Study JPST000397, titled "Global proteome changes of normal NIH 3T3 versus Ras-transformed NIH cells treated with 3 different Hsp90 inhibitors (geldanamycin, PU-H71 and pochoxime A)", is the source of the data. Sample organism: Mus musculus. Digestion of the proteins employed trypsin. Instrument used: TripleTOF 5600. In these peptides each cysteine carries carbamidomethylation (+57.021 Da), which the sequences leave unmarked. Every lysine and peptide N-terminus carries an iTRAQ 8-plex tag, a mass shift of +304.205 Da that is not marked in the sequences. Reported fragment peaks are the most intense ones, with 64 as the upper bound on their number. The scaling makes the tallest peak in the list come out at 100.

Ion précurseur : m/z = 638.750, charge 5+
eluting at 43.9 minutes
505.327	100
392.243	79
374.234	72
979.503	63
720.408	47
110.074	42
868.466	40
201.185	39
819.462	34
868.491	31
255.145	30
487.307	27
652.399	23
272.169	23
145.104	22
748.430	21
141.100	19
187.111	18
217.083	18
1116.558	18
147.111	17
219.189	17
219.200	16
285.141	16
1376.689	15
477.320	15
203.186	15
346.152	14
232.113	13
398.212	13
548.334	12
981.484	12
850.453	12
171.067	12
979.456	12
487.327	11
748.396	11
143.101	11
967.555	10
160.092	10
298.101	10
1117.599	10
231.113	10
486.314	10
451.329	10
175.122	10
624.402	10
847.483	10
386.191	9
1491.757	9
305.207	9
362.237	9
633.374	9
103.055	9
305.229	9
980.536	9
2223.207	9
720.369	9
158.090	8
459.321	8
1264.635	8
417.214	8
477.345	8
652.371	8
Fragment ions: 175.122: y1, 272.169: y2, 633.374: y5, 720.408: y6, 819.462: y7, 979.503: y8, 1116.558: y9, 1376.689: y11, 1491.757: y12, 2223.207: y16, 392.243: b1, 505.327: b2, 652.399: b3, 868.466: b5, 967.555: b6, 158.090: y1-17, 255.145: y2-17, 487.327: b2-18, 850.453: b5-18, 624.402: a3, 217.083: internal-TD, 548.334: internal-KD, 110.074: Imm-H
Sequence: SLFTDVVAEKDLFHCVSFTLPR
Estimated probability: 99%
Modifications: only the fixed ones | Theoretical neutral mass: 3188.7154 Da | Cleavages seen: 14 of 21 | Source protein: Alpha-2-macroglobulin (A2M, Q7SIH1) | Organism: Bos taurus | Observed mass: 3188.714 Da | Residues the ladder does not order: T4-D5, V7-K10, L12-F13, F18-L20